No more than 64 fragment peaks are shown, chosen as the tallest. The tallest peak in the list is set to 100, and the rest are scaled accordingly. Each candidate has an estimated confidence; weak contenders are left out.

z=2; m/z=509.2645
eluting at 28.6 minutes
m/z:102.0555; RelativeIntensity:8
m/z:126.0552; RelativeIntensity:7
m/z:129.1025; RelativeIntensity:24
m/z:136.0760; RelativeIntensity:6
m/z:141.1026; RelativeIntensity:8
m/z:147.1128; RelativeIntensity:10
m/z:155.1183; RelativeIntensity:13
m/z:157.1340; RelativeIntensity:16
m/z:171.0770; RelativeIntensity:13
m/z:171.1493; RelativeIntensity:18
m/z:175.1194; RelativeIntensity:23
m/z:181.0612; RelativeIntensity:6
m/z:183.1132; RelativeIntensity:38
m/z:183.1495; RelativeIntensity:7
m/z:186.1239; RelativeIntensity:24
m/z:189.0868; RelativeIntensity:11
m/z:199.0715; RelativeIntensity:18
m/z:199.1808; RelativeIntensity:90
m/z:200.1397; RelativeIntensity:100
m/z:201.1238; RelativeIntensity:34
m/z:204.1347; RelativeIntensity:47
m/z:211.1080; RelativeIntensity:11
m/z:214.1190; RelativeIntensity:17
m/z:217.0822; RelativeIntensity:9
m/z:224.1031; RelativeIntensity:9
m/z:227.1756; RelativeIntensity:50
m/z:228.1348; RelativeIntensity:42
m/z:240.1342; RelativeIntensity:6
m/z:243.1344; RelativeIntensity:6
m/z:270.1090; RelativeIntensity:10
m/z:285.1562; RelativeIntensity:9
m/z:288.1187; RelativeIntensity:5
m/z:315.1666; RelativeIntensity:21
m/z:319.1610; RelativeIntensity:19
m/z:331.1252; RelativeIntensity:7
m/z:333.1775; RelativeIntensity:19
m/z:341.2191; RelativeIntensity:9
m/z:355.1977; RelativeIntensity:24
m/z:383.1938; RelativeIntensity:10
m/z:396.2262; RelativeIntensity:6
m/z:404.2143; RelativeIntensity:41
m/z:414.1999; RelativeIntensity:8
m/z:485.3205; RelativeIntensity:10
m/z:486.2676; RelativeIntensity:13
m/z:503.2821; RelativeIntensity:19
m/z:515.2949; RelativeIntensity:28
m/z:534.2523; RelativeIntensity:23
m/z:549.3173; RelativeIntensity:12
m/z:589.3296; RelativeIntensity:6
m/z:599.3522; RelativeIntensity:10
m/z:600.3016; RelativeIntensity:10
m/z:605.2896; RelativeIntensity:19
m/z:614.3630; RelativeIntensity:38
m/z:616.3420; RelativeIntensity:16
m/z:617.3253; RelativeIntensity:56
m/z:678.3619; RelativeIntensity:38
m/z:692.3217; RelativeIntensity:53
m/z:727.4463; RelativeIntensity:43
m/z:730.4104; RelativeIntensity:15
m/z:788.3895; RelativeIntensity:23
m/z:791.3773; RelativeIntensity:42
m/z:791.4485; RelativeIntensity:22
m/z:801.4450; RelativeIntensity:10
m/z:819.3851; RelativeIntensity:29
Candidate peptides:
1) ESAINVAEGK (99%)
Modified residues: none
Chemical formula: C42H72N12O17
Theoretical neutral mass: 1016.5138 Da
Precursor error: +0.6 ppm
Bond coverage: 8 of 9
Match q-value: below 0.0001
Organism: Homo sapiens
Observed mass: 1016.514 Da
Peak identities: y6 617.3253, y2 204.1347, y4 404.2143, y1-H2O 129.1025, y2-H2O 186.1239, y3-H2O 315.1666, y3 333.1775, y5 503.2821, b2-H2O 199.0715, y7 730.4104, a2 189.0868, b4-H2O 383.1938, b3-H2O 270.1090, y1 147.1128, y6-NH3 600.3016, y8 801.4450, int. NVA 285.1562, b2 217.0822, int. NVAE 414.1999, a1 102.0555, b3 288.1187

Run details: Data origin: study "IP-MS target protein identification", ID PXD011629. enzyme=trypsin. The fragmentation method was HCD.